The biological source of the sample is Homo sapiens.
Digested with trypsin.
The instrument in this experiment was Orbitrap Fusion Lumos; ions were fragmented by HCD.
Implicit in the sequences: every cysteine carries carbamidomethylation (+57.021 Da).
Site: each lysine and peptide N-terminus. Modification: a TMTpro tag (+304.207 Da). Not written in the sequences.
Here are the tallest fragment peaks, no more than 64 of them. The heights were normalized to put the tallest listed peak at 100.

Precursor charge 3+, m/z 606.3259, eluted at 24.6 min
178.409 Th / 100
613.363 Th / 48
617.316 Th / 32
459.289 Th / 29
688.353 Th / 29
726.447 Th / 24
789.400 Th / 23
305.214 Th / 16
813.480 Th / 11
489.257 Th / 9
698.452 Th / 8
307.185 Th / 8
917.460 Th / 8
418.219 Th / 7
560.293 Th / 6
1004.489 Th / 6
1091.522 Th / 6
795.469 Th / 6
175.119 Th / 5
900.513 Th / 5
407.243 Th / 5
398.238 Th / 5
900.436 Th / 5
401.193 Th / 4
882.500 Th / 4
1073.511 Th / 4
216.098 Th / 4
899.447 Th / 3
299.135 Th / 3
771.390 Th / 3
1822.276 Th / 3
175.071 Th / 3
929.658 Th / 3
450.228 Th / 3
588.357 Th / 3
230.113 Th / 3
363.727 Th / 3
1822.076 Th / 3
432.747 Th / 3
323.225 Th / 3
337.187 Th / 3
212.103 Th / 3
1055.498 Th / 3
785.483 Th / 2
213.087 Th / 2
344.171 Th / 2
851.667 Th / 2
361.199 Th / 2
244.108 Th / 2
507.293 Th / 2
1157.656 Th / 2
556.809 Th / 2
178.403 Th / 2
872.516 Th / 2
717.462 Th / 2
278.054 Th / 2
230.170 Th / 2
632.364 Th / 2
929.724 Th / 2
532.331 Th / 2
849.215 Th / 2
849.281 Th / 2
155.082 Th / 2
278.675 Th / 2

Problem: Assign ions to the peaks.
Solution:
mz,ion
175.119,y1
361.199,y2
418.219,y3
489.257,y4
560.293,y5
617.316,y6
688.353,y7
789.400,y8
917.460,y9
1004.489,y10
1091.522,y11
459.289,b2
613.363,b4
726.447,b5
813.480,b6
900.513,b7
344.171,y2-NH3
401.193,y3-NH3
771.390,y8-H2O
899.447,y9-H2O
900.436,y9-NH3
450.228,y9-H2O^2
1073.511,y11-H2O
795.469,b6-H2O
882.500,b7-H2O
698.452,a5
785.483,a6
872.516,a7
155.082,int GP
175.071,int SS
212.103,int GPG
216.098,int SQ
230.113,int QT
244.108,int GW
305.214,whole tag

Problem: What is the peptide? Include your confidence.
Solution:
* PGPGLSSQTAGAAGWR: 99%

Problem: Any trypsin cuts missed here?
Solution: No site was missed.

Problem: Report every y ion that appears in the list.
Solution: y1, y2, y3, y4, y5, y6, y7, y8, y9, y10 and y11.